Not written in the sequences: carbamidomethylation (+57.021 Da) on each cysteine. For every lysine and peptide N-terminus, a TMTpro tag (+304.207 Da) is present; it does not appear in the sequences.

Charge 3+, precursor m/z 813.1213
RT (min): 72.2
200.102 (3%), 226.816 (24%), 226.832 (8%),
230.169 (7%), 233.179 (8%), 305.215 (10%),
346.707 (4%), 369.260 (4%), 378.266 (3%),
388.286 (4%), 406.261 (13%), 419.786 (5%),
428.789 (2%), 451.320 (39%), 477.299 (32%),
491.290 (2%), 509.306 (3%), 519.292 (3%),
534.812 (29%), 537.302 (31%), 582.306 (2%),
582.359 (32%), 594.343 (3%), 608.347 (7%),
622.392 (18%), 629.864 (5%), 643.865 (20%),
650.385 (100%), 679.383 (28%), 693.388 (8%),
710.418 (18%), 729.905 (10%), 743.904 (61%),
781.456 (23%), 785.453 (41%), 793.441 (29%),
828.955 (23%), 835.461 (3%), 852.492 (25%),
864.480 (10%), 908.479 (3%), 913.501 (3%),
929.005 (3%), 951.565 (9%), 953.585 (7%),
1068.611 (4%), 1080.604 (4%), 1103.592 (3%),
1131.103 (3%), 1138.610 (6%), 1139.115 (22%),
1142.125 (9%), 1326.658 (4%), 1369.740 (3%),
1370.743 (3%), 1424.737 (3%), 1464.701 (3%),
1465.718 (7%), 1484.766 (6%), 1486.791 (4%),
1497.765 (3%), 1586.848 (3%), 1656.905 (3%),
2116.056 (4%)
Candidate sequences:
  KTN[+0.9840]DFAAEVAAQMK [99%]
Modified residues: deamidation on N3
Formula: C89[13C]21H180N20[15N]6O32S
Precursor mass error: -3.4 ppm
Matched intensity: 55%
Cleavages seen: 13 of 13
Organism: Bdellovibrio bacteriovorus
Residues the ladder does not order: none
Fragment annotation:
200.102 (3%) [int AQ], 226.816 (24%) [?], 226.832 (8%) [?],
230.169 (7%) [?], 233.179 (8%) [?], 305.215 (10%) [cleaved tag],
346.707 (4%) [?], 369.260 (4%) [b1++], 378.266 (3%) [?],
388.286 (4%) [?], 406.261 (13%) [?], 419.786 (5%) [b2++],
428.789 (2%) [?], 451.320 (39%) [y1], 477.299 (32%) [b3++],
491.290 (2%) [?], 509.306 (3%) [?], 519.292 (3%) [?],
534.812 (29%) [b4++], 537.302 (31%) [?], 582.306 (2%) [?],
582.359 (32%) [y2], 594.343 (3%) [?], 608.347 (7%) [b5++],
622.392 (18%) [?], 629.864 (5%) [?], 643.865 (20%) [b6++],
650.385 (100%) [?], 679.383 (28%) [b7++], 693.388 (8%) [y3-NH3],
710.418 (18%) [y3], 729.905 (10%) [?], 743.904 (61%) [b8++],
781.456 (23%) [y4], 785.453 (41%) [?], 793.441 (29%) [b9++],
828.955 (23%) [b10++], 835.461 (3%) [y5-NH3], 852.492 (25%) [y5],
864.480 (10%) [b11++], 908.479 (3%) [?], 913.501 (3%) [?],
929.005 (3%) [?], 951.565 (9%) [y6], 953.585 (7%) [b3],
1068.611 (4%) [b4], 1080.604 (4%) [y7], 1103.592 (3%) [?],
1131.103 (3%) [?], 1138.610 (6%) [?], 1139.115 (22%) [?],
1142.125 (9%) [?], 1326.658 (4%) [?], 1369.740 (3%) [y10],
1370.743 (3%) [y10 isotope], 1424.737 (3%) [?], 1464.701 (3%) [?],
1465.718 (7%) [?], 1484.766 (6%) [y11], 1486.791 (4%) [b8],
1497.765 (3%) [?], 1586.848 (3%) [?], 1656.905 (3%) [b10],
2116.056 (4%) [?]

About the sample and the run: Digestion protease: trypsin. For these measurements the instrument was Orbitrap Fusion Lumos.